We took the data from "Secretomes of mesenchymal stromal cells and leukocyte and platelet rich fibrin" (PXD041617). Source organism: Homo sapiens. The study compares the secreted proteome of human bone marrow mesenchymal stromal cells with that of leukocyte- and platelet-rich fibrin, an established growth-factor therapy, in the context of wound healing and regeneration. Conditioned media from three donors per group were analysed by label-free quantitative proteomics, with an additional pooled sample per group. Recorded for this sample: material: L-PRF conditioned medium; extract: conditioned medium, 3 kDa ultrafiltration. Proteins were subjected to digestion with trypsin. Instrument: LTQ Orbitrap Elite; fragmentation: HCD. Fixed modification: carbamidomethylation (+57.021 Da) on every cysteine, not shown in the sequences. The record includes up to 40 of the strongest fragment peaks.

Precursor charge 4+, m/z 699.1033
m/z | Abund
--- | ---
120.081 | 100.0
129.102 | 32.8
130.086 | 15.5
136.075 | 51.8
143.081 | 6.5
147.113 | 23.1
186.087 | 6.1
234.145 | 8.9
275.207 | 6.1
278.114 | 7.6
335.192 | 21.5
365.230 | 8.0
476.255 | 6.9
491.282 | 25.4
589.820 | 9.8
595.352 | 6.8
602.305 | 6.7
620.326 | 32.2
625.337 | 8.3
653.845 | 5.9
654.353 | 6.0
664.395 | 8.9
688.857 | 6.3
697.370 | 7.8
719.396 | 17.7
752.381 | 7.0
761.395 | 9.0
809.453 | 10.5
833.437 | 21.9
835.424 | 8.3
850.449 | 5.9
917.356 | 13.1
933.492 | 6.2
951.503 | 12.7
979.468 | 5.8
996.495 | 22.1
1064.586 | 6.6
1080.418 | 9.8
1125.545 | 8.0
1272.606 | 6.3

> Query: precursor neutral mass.
Take the m/z, subtract 1.00728, multiply what remains by 4, and you get 2792.384 Da.

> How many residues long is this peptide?
The peptide is 25 residues long.

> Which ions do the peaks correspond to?
147.113 → y1
234.145 → y2
335.192 → y3
491.282 → y5
620.326 → y6
719.396 → y7
833.437 → y8
996.495 → y9
1125.545 → y10
1272.606 → y11
365.230 → b3
664.395 → b5
850.449 → b7
951.503 → b8
476.255 → b8^2
1064.586 → b9
589.820 → b10^2
625.337 → b11^2
653.845 → b12^2
697.370 → b13^2
761.395 → b14^2
129.102 → y1-H2O
130.086 → y1-NH3
602.305 → y6-H2O
979.468 → y9-NH3
933.492 → b8-H2O
688.857 → b13-NH3^2
752.381 → b14-H2O^2
186.087 → int NA
278.114 → int YN
120.081 → imm(F)
136.075 → imm(Y)

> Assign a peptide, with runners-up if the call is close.
  KHVWLGETINAGSQFEYNVEGVTSK [near certain]

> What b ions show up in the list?
b3, b5, b7, b8, b9, b10, b11, b12, b13 and b14.

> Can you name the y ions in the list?
y1, y2, y3, y5, y6, y7, y8, y9, y10 and y11.